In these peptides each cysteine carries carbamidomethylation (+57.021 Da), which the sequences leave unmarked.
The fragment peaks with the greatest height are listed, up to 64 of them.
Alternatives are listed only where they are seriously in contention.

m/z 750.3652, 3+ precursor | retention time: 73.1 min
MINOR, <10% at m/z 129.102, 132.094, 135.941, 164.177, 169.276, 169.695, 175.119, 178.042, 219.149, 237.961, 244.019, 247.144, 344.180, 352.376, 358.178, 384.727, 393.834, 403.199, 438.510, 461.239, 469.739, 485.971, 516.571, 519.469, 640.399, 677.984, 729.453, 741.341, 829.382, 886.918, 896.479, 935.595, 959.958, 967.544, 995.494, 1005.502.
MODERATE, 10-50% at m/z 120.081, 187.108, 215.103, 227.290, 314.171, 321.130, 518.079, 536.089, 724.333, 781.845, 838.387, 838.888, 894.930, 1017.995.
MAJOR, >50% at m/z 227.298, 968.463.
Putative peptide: DVVFLIDGSQSAGPEFQYVR, carrying a sodium ion in place of a proton (+21.982 Da) at an undetermined site - toss-up, 40%
Fragment ions:
120.081 → F immonium
175.119 → y1
187.108 → a2
215.103 → b2
219.149 → int VF-CO
247.144 → int VF
314.171 → b3
461.239 → b4
469.739 → y7++
781.845 → y14++
829.382 → y15-H2O++
838.387 → y15++
838.888 → y15++ isotope
894.930 → y16++
959.958 → y17-NH3++
968.463 → b9
995.494 → y8
1017.995 → y18++

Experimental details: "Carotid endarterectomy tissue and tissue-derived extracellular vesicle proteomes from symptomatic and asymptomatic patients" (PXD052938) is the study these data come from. Sampled organism(s): Homo sapiens. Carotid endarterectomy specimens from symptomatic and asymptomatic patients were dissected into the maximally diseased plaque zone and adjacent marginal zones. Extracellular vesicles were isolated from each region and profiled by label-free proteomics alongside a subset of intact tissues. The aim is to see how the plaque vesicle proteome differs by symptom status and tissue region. Tissue was pulverised and extracted in RIPA buffer. EVs were isolated by collagenase digestion, size exclusion chromatography and density gradient ultracentrifugation. Digestion used the PreOmics iST kit (Lys-C/trypsin). Label-free LC-MS/MS was run on an Orbitrap Exploris 480. Protease: trypsin. Acquired on Orbitrap Exploris 480 with HCD.